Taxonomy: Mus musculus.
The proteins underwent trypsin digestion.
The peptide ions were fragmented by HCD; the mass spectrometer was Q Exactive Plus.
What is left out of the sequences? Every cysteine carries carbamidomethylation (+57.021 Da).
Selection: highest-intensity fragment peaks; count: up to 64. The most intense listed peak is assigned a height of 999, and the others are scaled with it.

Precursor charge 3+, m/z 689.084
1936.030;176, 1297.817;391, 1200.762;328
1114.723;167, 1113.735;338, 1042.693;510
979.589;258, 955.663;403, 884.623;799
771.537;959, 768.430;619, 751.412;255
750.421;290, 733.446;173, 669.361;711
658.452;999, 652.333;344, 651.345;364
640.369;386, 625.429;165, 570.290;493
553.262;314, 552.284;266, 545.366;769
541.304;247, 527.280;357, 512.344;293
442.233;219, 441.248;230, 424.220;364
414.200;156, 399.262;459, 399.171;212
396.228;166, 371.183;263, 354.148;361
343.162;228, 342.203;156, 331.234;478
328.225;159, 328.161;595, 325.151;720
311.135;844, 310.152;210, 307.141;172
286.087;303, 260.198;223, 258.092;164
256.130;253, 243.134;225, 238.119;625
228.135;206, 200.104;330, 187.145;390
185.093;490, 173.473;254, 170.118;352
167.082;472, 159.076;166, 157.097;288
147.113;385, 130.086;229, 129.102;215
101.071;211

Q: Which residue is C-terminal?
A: Lysine, written K.

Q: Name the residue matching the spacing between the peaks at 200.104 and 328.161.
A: The match is glutamine (Q): gap 128.057, residue mass 128.059.

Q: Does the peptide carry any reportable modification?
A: Yes, list hydroxyisobutyrylation on K16.

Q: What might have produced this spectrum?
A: QAQIEVVPSASALIIK[+86.0368]ALK (fairly high)

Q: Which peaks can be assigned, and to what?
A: 101.071 is a1; 129.102 is y1-18; 130.086 is y1-17; 147.113 is y1; 157.097 is int PS-28; 159.076 is int SA; 167.082 is int PS-18; 185.093 is int PS; 200.104 is b2; 238.119 is int PSA-18; 243.134 is int IE; 256.130 is int PSA; 260.198 is y2; 310.152 is b3-18; 311.135 is b3-17; 328.161 is b3; 328.225 is int IK[+86.0368]; 331.234 is y3; 342.203 is int IEV; 343.162 is int PSAS; 399.262 is int IK[+86.0368]A; 414.200 is int PSASA; 424.220 is b4-17; 441.248 is b4; 442.233 is int AQIE; 512.344 is int IIK[+86.0368]A; 545.366 is y4; 552.284 is b5-18; 553.262 is b5-17; 570.290 is b5; 651.345 is b6-18; 652.333 is b6-17; 658.452 is y5; 669.361 is b6; 750.421 is b7-18; 768.430 is b7; 771.537 is y6; 884.623 is y7; 955.663 is y8; 1042.693 is y9; 1113.735 is y10; 1200.762 is y11; 1297.817 is y12

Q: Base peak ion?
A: m/z 658.452, ion y5, the last 5 residues (IKALK), charge 1+.

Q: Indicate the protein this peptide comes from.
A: Large ribosomal subunit protein uL11 (Rpl12, P35979), residues 68 to 86.

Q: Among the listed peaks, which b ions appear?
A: b2, b3, b4, b5, b6 and b7.

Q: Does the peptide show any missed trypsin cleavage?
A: No.